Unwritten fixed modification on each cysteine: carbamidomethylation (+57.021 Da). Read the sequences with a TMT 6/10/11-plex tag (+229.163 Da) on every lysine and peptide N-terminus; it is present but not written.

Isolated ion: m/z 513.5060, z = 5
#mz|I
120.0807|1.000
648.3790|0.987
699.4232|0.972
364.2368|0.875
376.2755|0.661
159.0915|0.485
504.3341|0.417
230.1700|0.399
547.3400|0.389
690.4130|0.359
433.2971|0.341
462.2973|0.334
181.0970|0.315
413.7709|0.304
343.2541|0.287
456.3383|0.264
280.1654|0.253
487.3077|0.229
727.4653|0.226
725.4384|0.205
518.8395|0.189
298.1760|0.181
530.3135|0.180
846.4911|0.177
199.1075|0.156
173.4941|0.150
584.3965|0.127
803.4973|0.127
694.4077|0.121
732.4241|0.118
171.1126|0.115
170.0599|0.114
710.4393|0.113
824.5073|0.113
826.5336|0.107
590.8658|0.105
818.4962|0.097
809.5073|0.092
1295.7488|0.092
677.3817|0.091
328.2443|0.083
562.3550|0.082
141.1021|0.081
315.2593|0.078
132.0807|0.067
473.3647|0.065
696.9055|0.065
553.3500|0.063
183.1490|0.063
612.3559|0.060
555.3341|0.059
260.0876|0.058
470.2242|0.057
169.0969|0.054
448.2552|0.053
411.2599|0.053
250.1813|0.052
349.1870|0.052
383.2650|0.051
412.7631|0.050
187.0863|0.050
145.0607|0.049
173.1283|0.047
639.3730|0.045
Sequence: LRLDVPISGDPAPTVIWQK (confidence 99%)
PTMs: only the fixed ones
Error: -0.1 ppm
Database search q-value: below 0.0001
Precursor neutral mass: 2562.494 Da
Stretches of unproven order: L3-D4, P13-V15
Assignments:
| m/z | ion |
|---|---|
| 376.28 | y1 |
| 504.33 | y2 |
| 690.41 | y3 |
| 803.50 | y4 |
| 343.25 | b1 |
| 250.18 | b2^2 |
| 727.47 | b4 |
| 364.24 | b4^2 |
| 826.53 | b5 |
| 413.77 | b5^2 |
| 462.30 | b6^2 |
| 518.84 | b7^2 |
| 562.36 | b8^2 |
| 590.87 | b9^2 |
| 1295.75 | b10 |
| 648.38 | b10^2 |
| 696.91 | b11^2 |
| 732.42 | b12^2 |
| 487.31 | y2-17 |
| 710.44 | b4-17 |
| 809.51 | b5-17 |
| 553.35 | b8-18^2 |
| 639.37 | b10-18^2 |
| 315.26 | a1 |
| 141.10 | PA-28 internal |
| 145.06 | SG internal |
| 169.10 | PA internal |
| 171.11 | PT-28 internal |
| 181.10 | PT-18 internal |
| 199.11 | PT internal |
| 260.09 | SGD internal |
| 280.17 | PIS-18 internal |
| 298.18 | PIS internal |
| 411.26 | PTVI internal |
| 470.22 | PISGD internal |
| 159.09 | W immonium |
| 230.17 | cleaved tag |
Probably co-isolated: LLQDFFNGK, charge 3, m/z 513.97; its peaks: y2 433.30, b2 456.34, y3 547.34, b3 584.40, y4 694.41, b4 699.42, b5 846.49

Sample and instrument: Species of origin: Sus scrofa domesticus. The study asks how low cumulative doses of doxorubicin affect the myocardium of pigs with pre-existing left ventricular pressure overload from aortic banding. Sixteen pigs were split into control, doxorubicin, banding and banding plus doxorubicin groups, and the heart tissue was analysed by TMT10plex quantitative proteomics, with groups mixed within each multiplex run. Recorded for this sample: strain: Large White; material: myocardial tissue. The digestion used trypsin. Which instrument and fragmentation? Orbitrap Fusion and HCD.